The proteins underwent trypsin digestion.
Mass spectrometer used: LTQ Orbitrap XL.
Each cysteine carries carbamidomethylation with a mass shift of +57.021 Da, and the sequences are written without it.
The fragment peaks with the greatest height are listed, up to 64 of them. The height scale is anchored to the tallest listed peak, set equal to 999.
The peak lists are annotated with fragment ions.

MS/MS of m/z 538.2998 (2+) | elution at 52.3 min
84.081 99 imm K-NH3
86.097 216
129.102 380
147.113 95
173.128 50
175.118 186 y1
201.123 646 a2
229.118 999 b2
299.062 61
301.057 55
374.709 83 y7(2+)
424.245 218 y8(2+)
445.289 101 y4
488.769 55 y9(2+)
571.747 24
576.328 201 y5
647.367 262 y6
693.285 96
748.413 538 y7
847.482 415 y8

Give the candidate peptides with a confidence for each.
VEVTAMAAKR [0.99]

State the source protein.
Endoribonuclease L-PSP (PP_3496, Q88H65), residues 123 to 132.